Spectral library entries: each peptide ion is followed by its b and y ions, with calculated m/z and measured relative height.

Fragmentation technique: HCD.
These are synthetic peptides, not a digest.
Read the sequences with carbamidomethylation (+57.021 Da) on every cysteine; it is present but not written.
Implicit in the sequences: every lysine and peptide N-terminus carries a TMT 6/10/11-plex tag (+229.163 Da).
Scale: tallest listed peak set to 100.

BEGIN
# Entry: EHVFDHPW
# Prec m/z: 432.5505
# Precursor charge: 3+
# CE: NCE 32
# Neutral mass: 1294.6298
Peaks
857.435 / 75.0 [b5]
800.373 / 3.0 [y6]
742.409 / 17.0 [b4]
701.304 / 15.0 [y5]
595.340 / 29.0 [b3]
554.236 / 3.0 [y4]
497.751 / 15.0 [b6++]
496.272 / 100.0 [b2]
439.209 / 3.0 [y3]
429.221 / 22.0 [b5++]
371.708 / 1.0 [b4++]
359.213 / 45.0 [b1]
302.150 / 82.0 [y2]
298.174 / 6.0 [b3++]
248.639 / 16.0 [b2++]
205.097 / 16.0 [y1]
END

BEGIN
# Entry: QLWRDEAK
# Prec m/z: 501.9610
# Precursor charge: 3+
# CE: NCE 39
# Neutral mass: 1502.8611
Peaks
691.382 / 53.0 [y4]
657.392 / 34.0 [b3]
576.355 / 62.0 [y3]
564.804 / 8.0 [b7++]
529.285 / 28.0 [b6++]
517.285 / 17.0 [y6++]
471.313 / 100.0 [b2]
464.764 / 74.0 [b5++]
447.313 / 92.0 [y2]
424.245 / 11.0 [y5++]
407.250 / 25.0 [b4++]
376.276 / 65.0 [y1]
358.229 / 78.0 [b1]
224.160 / 3.0 [y2++]
END

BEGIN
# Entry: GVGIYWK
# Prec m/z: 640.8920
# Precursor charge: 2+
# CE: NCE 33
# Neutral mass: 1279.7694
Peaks
994.592 / 9.0 [y6]
905.508 / 12.0 [b6]
895.524 / 34.0 [y5]
838.502 / 8.0 [y4]
725.418 / 48.0 [y3]
719.429 / 39.0 [b5]
562.355 / 62.0 [y2]
556.366 / 70.0 [b4]
443.282 / 51.0 [b3]
386.260 / 78.0 [b2]
376.276 / 100.0 [y1]
287.192 / 68.0 [b1]
END

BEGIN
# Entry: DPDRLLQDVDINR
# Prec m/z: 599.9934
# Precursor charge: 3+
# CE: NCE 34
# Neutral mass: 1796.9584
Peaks
727.392 / 57.1 [y12++]
698.867 / 57.1 [b10++]
621.352 / 28.6 [y10++]
616.341 / 28.6 [y5]
591.819 / 57.1 [b8++]
557.277 / 14.3 [b3]
402.246 / 71.4 [y3]
357.193 / 14.3 [b4++]
345.197 / 100.0 [b1]
175.119 / 42.8 [y1]
END

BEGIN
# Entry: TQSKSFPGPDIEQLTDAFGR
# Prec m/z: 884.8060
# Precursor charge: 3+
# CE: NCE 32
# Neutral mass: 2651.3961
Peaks
1515.744 / 16.7 [y14]
1361.670 / 5.6 [y12]
1149.590 / 16.7 [y10]
1137.667 / 16.7 [b6]
1102.086 / 16.7 [b16++]
1036.506 / 5.6 [y9]
994.049 / 5.6 [b14++]
990.598 / 5.6 [b5]
937.507 / 11.1 [b13++]
907.463 / 11.1 [y8]
873.477 / 22.2 [b12++]
808.956 / 11.1 [b11++]
779.405 / 5.6 [y7]
758.376 / 27.8 [y14++]
752.414 / 66.7 [b10++]
666.321 / 5.6 [y6]
646.374 / 27.8 [b8++]
617.863 / 5.6 [b7++]
569.337 / 100.0 [b6++]
495.803 / 22.2 [b5++]
452.287 / 5.6 [b4++]
450.246 / 44.4 [y4]
331.218 / 5.6 [b1]
232.140 / 5.6 [y2]
175.119 / 5.6 [y1]
END

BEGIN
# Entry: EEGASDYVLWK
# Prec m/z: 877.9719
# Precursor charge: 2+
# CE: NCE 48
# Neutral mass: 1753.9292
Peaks
1193.589 / 2.0 [b9]
1080.505 / 5.0 [b8]
981.436 / 20.0 [b7]
818.373 / 100.0 [b6]
774.508 / 2.0 [y4]
703.346 / 9.0 [b5]
616.314 / 16.0 [b4]
562.355 / 22.0 [y2]
545.277 / 24.0 [b3]
488.255 / 32.0 [b2]
376.276 / 36.0 [y1]
359.213 / 43.0 [b1]
END

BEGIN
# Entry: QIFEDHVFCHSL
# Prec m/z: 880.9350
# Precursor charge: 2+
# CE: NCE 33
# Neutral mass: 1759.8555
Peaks
1405.677 / 7.0 [b9]
1290.557 / 5.0 [y10]
1245.646 / 17.0 [b8]
1098.578 / 32.0 [b7]
999.510 / 67.0 [b6]
899.419 / 12.0 [y7]
862.451 / 100.0 [b5]
815.388 / 10.0 [b11++]
771.872 / 11.0 [b10++]
762.360 / 6.0 [y6]
747.424 / 17.0 [b4]
703.342 / 20.0 [b9++]
663.292 / 16.0 [y5]
623.327 / 28.0 [b8++]
618.381 / 10.0 [b3]
549.793 / 43.0 [b7++]
516.224 / 19.0 [y4]
500.258 / 95.0 [b6++]
471.313 / 22.0 [b2]
358.229 / 27.0 [b1]
356.193 / 36.0 [y3]
219.134 / 1.0 [y2]
110.071 / 53.0 [imm H]
END

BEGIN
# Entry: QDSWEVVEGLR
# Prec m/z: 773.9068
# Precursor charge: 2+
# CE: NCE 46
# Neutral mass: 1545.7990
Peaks
1189.585 / 4.0 [y10]
1074.558 / 15.0 [y9]
987.526 / 2.0 [y8]
974.478 / 13.0 [b6]
875.410 / 64.0 [b5]
801.446 / 4.0 [y7]
746.367 / 40.0 [b4]
672.404 / 15.0 [y6]
560.288 / 52.0 [b3]
474.267 / 21.0 [y4]
473.256 / 70.0 [b2]
358.229 / 34.0 [b1]
345.224 / 47.0 [y3]
288.203 / 6.0 [y2]
175.119 / 100.0 [y1]
END

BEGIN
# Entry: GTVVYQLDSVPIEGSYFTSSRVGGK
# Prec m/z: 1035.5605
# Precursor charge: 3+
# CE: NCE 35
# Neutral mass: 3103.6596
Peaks
1813.965 / 21.0 [y15]
1474.785 / 26.0 [y12]
1309.687 / 6.0 [y22++]
1291.710 / 23.0 [b10]
1260.153 / 11.0 [y21++]
1192.641 / 28.0 [b9]
1178.621 / 7.0 [y20++]
1167.668 / 9.0 [y9]
1114.592 / 15.0 [y19++]
1105.609 / 38.0 [b8]
1058.050 / 17.0 [y18++]
1020.600 / 9.0 [y8]
1000.536 / 35.0 [y17++]
990.582 / 14.0 [b7]
957.020 / 7.0 [y16++]
907.486 / 100.0 [y15++]
877.498 / 45.0 [b6]
802.418 / 12.0 [y13++]
749.440 / 30.0 [b5]
737.896 / 24.0 [y12++]
586.376 / 59.0 [b4]
584.338 / 4.0 [y9++]
510.804 / 4.0 [y8++]
490.319 / 9.0 [y3]
487.308 / 34.0 [b3]
433.297 / 4.0 [y2]
388.239 / 12.0 [b2]
376.276 / 25.0 [y1]
287.192 / 6.0 [b1]
END

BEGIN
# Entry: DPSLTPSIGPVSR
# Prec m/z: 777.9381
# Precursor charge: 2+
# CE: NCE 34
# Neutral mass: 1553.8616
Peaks
1210.679 / 53.9 [y12]
1113.626 / 2.6 [y11]
1097.604 / 5.1 [b9]
1040.583 / 2.6 [b8]
1026.594 / 2.6 [y10]
927.498 / 5.1 [b7]
913.510 / 7.7 [y9]
812.462 / 23.1 [y8]
743.414 / 17.9 [b5]
715.410 / 5.1 [y7]
642.366 / 12.8 [b4]
529.282 / 5.1 [b3]
515.294 / 7.7 [y5]
345.197 / 100.0 [b1]
175.119 / 10.3 [y1]
END

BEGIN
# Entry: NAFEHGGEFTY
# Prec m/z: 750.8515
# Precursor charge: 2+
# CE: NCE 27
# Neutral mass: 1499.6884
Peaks
1218.574 / 3.0 [b9]
1071.506 / 10.0 [b8]
942.463 / 4.0 [b7]
885.442 / 6.0 [b6]
828.420 / 23.0 [b5]
810.342 / 5.0 [y7]
691.361 / 29.0 [b4]
673.283 / 2.0 [y6]
660.315 / 32.0 [b10++]
609.791 / 63.0 [b9++]
562.319 / 6.0 [b3]
536.256 / 100.0 [b8++]
471.735 / 18.0 [b7++]
443.224 / 13.0 [b6++]
430.197 / 2.0 [y3]
415.250 / 2.0 [b2]
414.714 / 12.0 [b5++]
344.213 / 2.0 [b1]
283.129 / 5.0 [y2]
182.081 / 1.0 [y1]
END